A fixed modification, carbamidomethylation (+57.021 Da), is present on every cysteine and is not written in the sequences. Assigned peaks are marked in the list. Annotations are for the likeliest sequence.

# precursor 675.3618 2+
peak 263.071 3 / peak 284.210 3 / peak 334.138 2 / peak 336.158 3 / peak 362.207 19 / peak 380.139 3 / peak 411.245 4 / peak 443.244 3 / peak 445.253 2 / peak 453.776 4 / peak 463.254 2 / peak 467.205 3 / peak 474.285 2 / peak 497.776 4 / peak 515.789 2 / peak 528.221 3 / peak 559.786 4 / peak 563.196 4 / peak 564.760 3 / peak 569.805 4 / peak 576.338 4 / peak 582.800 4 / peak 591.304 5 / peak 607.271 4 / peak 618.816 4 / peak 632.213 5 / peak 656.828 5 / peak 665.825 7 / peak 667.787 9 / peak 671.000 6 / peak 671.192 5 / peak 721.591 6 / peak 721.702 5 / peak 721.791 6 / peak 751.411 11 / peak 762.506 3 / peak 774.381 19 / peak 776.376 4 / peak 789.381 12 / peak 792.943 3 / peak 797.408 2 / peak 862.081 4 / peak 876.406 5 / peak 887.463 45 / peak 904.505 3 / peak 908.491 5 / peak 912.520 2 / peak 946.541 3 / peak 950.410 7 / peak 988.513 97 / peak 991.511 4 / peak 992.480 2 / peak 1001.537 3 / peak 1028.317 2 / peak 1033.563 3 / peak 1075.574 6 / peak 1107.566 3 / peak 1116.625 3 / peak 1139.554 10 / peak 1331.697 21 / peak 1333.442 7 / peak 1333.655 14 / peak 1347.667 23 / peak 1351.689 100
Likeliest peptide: no confident match
Precursor neutral mass: 1348.709 Da

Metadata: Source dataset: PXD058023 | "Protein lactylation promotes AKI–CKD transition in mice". The sample comes from Mus musculus. The sample: material: kidney. Digest: trypsin. Tandem mass spectra were obtained on timsTOF Pro. The software merged each recognised isotope cluster into one peak at charge 1.